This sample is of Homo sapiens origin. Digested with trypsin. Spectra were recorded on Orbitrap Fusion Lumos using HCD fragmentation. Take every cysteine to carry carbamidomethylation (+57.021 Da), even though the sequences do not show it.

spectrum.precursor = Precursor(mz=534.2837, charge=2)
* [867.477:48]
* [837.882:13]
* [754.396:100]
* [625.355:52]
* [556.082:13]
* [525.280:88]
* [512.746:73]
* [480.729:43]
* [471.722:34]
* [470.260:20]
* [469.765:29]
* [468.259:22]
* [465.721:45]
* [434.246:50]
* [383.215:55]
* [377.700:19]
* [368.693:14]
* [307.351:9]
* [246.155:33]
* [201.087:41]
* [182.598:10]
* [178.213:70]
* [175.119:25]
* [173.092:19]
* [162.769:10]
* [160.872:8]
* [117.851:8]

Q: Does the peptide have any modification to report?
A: Affirmative: a diglycine remnant of ubiquitin on K5.

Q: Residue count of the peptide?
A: 8 residues long.

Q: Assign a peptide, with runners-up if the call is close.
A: {"EAIEK[GG]HAR": 0.99}

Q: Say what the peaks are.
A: 173.092 a2; 175.119 y1; 201.087 b2; 246.155 y2; 368.693 y5-H2O 2+; 377.700 y5 2+; 383.215 y3; 434.246 y6 2+; 469.765 y7 2+; 525.280 precursor-H2O 2+; 625.355 y4; 754.396 y5; 867.477 y6

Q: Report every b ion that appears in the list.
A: b2.

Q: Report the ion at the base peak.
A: The ion observed at m/z 754.396 is y5. It represents the last 5 residues (EKHAR), charge 1+.

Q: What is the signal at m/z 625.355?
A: The peak at m/z 625.355 is y4: the last 4 residues (KHAR), charge 1+.